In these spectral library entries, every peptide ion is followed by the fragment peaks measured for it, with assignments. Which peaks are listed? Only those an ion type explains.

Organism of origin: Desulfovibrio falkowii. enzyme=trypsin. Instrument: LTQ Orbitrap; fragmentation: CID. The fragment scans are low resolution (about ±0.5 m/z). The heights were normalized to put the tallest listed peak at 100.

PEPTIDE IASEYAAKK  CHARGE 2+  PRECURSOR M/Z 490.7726
#1 398.9 [48] y7++
#2 434.4 [53] y8++
#3 482.0 [77] precursor-H2O++
#4 709.6 [15] y6+
#5 796.4 [100] y7+
#6 797.5 [29] y7+ iso1
#7 867.4 [12] y8+
Confidence in the match: almost certain, 98%

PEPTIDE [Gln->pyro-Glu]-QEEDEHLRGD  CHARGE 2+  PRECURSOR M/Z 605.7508
#1 347.3 [64] y3+
#2 460.0 [50] y4+
#3 468.1 [17] b4-NH3+
#4 485.0 [70] b4+
#5 510.9 [64] b8++
#6 539.3 [65] b9++
#7 596.5 [100] precursor-H2O++
#8 726.3 [27] y6+
#9 751.2 [73] b6+
#10 841.4 [17] y7+
#11 864.1 [67] b7+
Confidence in the match: almost certain, 99%